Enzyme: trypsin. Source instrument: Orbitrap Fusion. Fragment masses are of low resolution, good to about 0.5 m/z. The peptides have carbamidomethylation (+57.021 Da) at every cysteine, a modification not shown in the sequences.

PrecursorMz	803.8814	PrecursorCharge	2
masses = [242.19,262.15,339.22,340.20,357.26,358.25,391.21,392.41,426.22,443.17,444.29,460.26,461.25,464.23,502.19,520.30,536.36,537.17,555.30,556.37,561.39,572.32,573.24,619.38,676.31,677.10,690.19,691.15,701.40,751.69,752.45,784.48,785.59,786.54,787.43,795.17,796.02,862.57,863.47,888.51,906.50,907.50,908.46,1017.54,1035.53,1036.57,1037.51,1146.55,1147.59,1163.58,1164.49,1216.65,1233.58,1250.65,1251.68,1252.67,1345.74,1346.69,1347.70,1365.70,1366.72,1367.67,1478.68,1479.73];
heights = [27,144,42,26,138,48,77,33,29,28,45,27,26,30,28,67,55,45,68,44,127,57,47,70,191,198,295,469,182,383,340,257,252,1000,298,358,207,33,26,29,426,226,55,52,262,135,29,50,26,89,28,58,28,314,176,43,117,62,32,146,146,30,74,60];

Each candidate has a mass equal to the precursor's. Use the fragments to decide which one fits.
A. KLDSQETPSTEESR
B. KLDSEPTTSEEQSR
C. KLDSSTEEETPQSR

Candidate A. The counts of b and y ions that match are 16 for A, 10 for B and 9 for C.

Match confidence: almost certain
Fragment annotation:
242.19,b2
262.15,y2
339.22,b3-H2O
357.26,b3
358.25,b3 M+1
391.21,y3
426.22,b4-H2O
444.29,b4
520.30,y4
555.30,b5-NH3
572.32,b5
701.40,b6
784.48,b7-H2O
795.17,parent-H2O^2
888.51,y8-H2O
906.50,y8
907.50,y8 M+1
1017.54,y9-H2O
1035.53,y9
1036.57,y9 M+1
1146.55,y10-NH3
1147.59,y10-NH3 M+1
1163.58,y10
1164.49,y10 M+1
1216.65,b11
1233.58,y11-NH3
1250.65,y11
1251.68,y11 M+1
1345.74,b12
1346.69,b12 M+1
1365.70,y12
1366.72,y12 M+1
1478.68,y13
1479.73,y13 M+1